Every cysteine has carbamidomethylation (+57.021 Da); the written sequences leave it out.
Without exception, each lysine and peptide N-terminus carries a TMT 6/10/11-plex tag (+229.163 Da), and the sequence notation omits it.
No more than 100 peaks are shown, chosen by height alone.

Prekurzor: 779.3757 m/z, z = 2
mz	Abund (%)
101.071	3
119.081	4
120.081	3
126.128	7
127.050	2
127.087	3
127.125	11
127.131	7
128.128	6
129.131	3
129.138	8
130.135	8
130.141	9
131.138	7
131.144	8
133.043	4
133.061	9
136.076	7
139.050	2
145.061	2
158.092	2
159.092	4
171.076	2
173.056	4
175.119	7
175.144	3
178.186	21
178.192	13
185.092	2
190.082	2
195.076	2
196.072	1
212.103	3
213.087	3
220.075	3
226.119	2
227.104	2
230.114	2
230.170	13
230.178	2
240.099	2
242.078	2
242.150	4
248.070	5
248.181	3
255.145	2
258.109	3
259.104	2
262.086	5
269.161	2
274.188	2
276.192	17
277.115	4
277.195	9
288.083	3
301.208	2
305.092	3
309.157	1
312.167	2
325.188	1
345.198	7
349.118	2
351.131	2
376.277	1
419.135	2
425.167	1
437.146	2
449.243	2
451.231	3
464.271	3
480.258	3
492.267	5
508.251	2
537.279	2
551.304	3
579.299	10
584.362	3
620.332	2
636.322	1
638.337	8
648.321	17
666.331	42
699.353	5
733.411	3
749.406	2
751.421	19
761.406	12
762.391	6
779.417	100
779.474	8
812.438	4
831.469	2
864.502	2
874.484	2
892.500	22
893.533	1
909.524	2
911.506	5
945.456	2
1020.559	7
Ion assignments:
m/z 133.061: y1
m/z 190.082: y2
m/z 277.115: y3
m/z 437.146: y4
m/z 345.198: b1
m/z 492.267: b2
m/z 579.299: b3
m/z 666.331: b4
m/z 892.500: b6
m/z 1020.559: b7
m/z 173.056: y2-NH3
m/z 259.104: y3-H2O
m/z 419.135: y4-H2O
m/z 648.321: b4-H2O
m/z 761.406: b5-H2O
m/z 874.484: b6-H2O
m/z 464.271: a2
m/z 551.304: a3
m/z 638.337: a4
m/z 864.502: a6
m/z 305.092: internal CSG
m/z 349.118: internal TCS
m/z 101.071: imm. Q
m/z 120.081: imm. F
m/z 133.043: imm. C(cam)
m/z 230.170: intact tag
m/z 126.128: reporter
m/z 127.125: reporter
m/z 127.131: reporter
m/z 128.128: reporter
m/z 129.131: reporter
m/z 129.138: reporter
m/z 130.135: reporter
m/z 130.141: reporter
m/z 131.138: reporter
m/z 131.144: reporter
Putative IDs:
1. DFSSIIQTCSGN [99%]
Monoisotopic mass: 1556.7344 Da; Intensity explained: 44%; Protein: Syntaxin-12 (STX12, Q86Y82); Residues: 21-32; Organism: Homo sapiens; Measured neutral mass: 1556.737 Da; Order not fixed by the main ion series: none

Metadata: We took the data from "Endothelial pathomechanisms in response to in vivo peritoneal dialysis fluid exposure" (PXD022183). The sample originates from Homo sapiens. The proteins underwent trypsin digestion. Fragmentation by HCD; spectra measured on Q Exactive.